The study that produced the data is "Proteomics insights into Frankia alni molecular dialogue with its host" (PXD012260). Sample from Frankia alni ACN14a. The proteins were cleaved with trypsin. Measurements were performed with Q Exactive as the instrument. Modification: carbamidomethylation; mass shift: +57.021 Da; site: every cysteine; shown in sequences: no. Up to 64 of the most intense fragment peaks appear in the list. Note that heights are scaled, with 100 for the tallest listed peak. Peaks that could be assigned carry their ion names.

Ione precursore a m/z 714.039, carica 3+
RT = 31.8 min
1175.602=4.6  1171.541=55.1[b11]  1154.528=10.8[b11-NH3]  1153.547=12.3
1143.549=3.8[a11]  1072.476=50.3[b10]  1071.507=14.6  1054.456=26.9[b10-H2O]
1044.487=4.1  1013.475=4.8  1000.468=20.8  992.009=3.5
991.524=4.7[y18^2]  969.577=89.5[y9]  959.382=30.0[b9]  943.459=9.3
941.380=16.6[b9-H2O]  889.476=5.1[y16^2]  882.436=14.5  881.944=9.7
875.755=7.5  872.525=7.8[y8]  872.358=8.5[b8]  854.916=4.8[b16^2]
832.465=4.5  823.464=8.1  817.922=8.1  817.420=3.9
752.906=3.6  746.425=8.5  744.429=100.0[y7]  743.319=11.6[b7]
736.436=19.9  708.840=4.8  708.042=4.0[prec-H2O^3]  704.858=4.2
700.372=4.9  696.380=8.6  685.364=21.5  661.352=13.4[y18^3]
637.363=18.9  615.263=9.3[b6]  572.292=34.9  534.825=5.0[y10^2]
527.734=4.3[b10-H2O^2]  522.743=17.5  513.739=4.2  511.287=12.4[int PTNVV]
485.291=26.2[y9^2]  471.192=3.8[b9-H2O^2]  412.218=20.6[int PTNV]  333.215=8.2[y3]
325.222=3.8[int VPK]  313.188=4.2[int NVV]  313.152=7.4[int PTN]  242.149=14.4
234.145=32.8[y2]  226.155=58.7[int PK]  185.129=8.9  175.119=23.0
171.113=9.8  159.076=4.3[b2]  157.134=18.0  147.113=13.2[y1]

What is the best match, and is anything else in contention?
GTGFDHQESIVPKPTNVVSK
Certainty: 99%
Lower-ranked matches: none found